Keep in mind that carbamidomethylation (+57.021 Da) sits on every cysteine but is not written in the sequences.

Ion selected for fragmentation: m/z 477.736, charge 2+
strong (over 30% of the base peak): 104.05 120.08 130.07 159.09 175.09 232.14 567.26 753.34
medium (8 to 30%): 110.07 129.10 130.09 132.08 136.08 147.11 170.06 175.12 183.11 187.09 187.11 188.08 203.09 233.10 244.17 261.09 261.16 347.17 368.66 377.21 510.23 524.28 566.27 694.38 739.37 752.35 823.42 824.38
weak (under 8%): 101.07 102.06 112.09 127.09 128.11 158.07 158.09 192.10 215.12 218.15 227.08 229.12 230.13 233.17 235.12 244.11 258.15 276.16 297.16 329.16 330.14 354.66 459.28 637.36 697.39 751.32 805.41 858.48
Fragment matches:
E immonium	102.06
M immonium	104.05
F immonium	120.08
y1-H2O	129.10
y1-NH3	130.09
y1	147.11
a2	233.10
b2	261.09
y2	276.16
y3	377.21
y4	524.28
y5	637.36
y6	694.38
y7-H2O	805.41
y7	823.42
Candidate: MEGLFTEK (confidence 99%)
PTMs: none
Molecular formula: C42H67N9O14S
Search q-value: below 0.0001
From protein: Vitellogenin domain-containing protein (101743290, A0A8R2M810)
Position in protein: 1189-1196
Precursor neutral mass: 953.457 Da

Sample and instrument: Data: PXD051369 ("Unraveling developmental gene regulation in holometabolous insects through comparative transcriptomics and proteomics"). Organism: Bombyx mori. The sample: material: whole animal; time: egg, freshly laid (white); stage: egg. The peptides come from proteins digested with trypsin. Fragment spectra were generated by HCD and measured on Orbitrap Exploris 480.